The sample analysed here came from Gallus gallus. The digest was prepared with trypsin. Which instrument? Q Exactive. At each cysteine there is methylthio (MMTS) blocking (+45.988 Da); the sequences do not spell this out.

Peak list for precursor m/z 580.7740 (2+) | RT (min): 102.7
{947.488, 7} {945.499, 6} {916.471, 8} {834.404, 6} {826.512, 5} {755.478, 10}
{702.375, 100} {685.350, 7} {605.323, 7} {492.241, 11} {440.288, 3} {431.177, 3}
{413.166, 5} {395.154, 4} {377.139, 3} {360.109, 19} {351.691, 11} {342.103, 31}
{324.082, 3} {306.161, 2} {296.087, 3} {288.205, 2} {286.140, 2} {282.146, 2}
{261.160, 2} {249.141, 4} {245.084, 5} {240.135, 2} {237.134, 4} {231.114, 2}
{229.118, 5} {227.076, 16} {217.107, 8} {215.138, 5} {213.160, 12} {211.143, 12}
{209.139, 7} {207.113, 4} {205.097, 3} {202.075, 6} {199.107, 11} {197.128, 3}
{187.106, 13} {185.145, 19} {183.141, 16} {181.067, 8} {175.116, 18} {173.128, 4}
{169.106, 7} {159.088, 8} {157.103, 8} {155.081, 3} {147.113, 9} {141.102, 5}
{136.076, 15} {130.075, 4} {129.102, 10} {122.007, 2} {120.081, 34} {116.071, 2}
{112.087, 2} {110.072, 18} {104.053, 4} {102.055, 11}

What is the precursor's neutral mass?
The calculation (m/z − 1.00728) × 2 returns 1159.533 Da.

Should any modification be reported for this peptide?
Negative.

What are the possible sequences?
  EDDVPLMWR - 0.99

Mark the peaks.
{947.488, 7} [?] {945.499, 6} [?] {916.471, 8} [y7] {834.404, 6} [?] {826.512, 5} [?] {755.478, 10} [?]
{702.375, 100} [y5] {685.350, 7} [y5-NH3] {605.323, 7} [y4] {492.241, 11} [y3] {440.288, 3} [?] {431.177, 3} [?]
{413.166, 5} [?] {395.154, 4} [?] {377.139, 3} [?] {360.109, 19} [?] {351.691, 11} [y5^2] {342.103, 31} [?]
{324.082, 3} [?] {306.161, 2} [?] {296.087, 3} [?] {288.205, 2} [?] {286.140, 2} [?] {282.146, 2} [?]
{261.160, 2} [?] {249.141, 4} [?] {245.084, 5} [?] {240.135, 2} [?] {237.134, 4} [?] {231.114, 2} [?]
{229.118, 5} [?] {227.076, 16} [?] {217.107, 8} [?] {215.138, 5} [?] {213.160, 12} [?] {211.143, 12} [?]
{209.139, 7} [?] {207.113, 4} [?] {205.097, 3} [?] {202.075, 6} [?] {199.107, 11} [?] {197.128, 3} [?]
{187.106, 13} [?] {185.145, 19} [?] {183.141, 16} [?] {181.067, 8} [?] {175.116, 18} [?] {173.128, 4} [?]
{169.106, 7} [?] {159.088, 8} [?] {157.103, 8} [?] {155.081, 3} [?] {147.113, 9} [?] {141.102, 5} [?]
{136.076, 15} [?] {130.075, 4} [?] {129.102, 10} [?] {122.007, 2} [?] {120.081, 34} [?] {116.071, 2} [?]
{112.087, 2} [immonium R-NH3] {110.072, 18} [?] {104.053, 4} [immonium M] {102.055, 11} [a1]

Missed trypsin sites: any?
Zero.